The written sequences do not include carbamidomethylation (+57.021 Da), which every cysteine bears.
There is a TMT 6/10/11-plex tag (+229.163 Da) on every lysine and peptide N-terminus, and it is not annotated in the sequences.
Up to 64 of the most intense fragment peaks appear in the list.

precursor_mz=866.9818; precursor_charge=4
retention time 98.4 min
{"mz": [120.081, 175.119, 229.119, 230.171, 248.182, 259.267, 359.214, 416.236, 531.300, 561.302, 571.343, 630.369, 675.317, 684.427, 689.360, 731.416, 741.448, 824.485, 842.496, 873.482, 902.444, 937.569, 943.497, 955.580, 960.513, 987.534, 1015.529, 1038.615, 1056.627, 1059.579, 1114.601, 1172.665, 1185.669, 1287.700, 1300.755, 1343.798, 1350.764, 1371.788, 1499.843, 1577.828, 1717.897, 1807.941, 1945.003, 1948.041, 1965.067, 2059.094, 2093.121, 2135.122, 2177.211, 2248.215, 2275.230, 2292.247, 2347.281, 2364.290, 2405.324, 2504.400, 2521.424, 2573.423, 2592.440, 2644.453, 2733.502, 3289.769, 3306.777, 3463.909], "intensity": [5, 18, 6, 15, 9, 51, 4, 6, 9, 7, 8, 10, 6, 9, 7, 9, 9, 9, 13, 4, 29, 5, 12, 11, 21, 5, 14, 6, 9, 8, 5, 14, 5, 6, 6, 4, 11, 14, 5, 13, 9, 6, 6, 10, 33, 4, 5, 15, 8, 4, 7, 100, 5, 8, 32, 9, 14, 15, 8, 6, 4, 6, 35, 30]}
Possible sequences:
* ETAVTPDKAPPREDVIDLVSALQASIDR (secure)
Formula: C145[13C]8H256N38[15N]2O50
Cleavages seen: 16 of 27
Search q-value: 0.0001
Source protein: Non-homologous end joining protein Ku (ku, O34859)
Position in protein: 246-273
Residues the ladder does not order: T2-A3, P6-D7, P10-D14, V15-I16, A21-L22, A24-D27
Marked peaks: 175.12: y1; 561.30: y5; 689.36: y6; 873.48: y8; 960.51: y9; 1059.58: y10; 1172.67: y11; 1287.70: y12; 1499.84: y14; 359.21: b1; 531.30: b3; 630.37: b4; 731.42: b5; 943.50: b7; 1300.76: b8; 1371.79: b9; 2592.44: b20; 2504.40: y21-H2O; 2275.23: b17-H2O; 1343.80: a9; 230.17: intact tag

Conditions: Sample: Bacillus subtilis PY79. The sample: strain: PY79; material: mature spores; extract: high pH reversed-phase peptide fraction; fraction: 4. Proteins were proteolysed with trypsin. Recorded on Orbitrap Fusion.